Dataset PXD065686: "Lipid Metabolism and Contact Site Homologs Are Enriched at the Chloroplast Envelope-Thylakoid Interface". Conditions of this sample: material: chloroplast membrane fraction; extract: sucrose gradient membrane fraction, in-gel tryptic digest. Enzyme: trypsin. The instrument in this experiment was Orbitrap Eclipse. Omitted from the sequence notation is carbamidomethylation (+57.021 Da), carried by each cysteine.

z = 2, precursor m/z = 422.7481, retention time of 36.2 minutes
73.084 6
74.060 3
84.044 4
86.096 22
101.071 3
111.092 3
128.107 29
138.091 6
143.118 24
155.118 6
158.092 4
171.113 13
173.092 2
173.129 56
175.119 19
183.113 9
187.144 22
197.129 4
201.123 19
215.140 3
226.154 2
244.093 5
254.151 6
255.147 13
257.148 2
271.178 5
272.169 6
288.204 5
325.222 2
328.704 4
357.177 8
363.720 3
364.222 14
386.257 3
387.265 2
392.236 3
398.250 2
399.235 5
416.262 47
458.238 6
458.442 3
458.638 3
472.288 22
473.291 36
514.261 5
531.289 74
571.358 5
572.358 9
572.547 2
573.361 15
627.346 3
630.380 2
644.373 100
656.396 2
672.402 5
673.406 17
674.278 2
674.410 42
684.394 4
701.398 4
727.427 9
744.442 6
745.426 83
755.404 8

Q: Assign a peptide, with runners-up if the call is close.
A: VTIDQLR
ID confidence: secure

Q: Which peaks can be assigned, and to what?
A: 74.060 Imm-T; 84.044 Imm-Q-NH3; 86.096 Imm-L/I; 101.071 Imm-Q; 158.092 y1-NH3+; 173.129 a2+; 175.119 y1+; 183.113 b2-H2O+; 187.144 TI-CO internal; 197.129 TI-H2O internal; 201.123 b2+; 215.140 TI internal; 244.093 DQ internal; 271.178 y2-NH3+; 288.204 y2+; 357.177 IDQ internal; 398.250 y3-H2O+; 399.235 y3-NH3+; 416.262 y3+; 514.261 y4-NH3+; 531.289 y4+; 627.346 y5-NH3+; 644.373 y5+; 745.426 y6+

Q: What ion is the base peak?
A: Ion y5+ is the peak at m/z 644.373: the last 5 residues (IDQLR), charge 1+.

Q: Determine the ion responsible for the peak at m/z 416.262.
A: What appears at m/z 416.262 is y3+, namely the last 3 residues (QLR), charge 1+.